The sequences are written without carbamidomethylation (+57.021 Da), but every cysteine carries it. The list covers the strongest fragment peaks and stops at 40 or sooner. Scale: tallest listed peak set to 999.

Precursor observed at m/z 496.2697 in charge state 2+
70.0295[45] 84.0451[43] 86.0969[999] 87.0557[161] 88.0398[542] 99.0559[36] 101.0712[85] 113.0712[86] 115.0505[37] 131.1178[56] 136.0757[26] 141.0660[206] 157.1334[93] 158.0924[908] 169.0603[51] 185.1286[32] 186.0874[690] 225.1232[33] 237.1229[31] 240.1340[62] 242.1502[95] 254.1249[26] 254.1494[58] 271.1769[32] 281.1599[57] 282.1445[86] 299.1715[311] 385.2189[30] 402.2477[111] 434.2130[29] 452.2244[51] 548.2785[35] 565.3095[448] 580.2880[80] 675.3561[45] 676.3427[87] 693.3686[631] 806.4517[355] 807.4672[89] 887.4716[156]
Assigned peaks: 402.25 = y3 +NRI; 565.31 = y4 +Y; 693.37 = y5 +Q; 806.45 = y6 +L; 186.09 = b2 +NA; 299.17 = b3 +L; 385.22 = y3-NH3; 548.28 = y4-NH3; 676.34 = y5-NH3; 169.06 = b2-NH3; 281.16 = b3-H2O; 282.14 = b3-NH3; 87.06 = a1; 158.09 = a2; 271.18 = a3; 157.13 = int(AL-CO); 185.13 = int(AL); 242.15 = int(LQ); 434.21 = int(YNR); 84.05 = Imm-Q-NH3; 86.10 = Imm-L/I; 101.07 = Imm-Q; 136.08 = Imm-Y
Best hit: NALQYNRI
How sure: very strong
PTMs: none | Calculated monoisotopic mass: 990.5247 Da | Protein match: Uncharacterized protein (LtaPh_0704600, A0A640K9I7) | Position in protein: 159-166 | Order not shown by the fragments: N1-A2, N6-I8

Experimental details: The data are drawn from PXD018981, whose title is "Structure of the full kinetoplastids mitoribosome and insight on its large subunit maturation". Species in the dataset: Leishmania tarentolae and Trypanosoma cruzi cruzi. The digesting enzyme was trypsin. Acquisition was done on Q Exactive.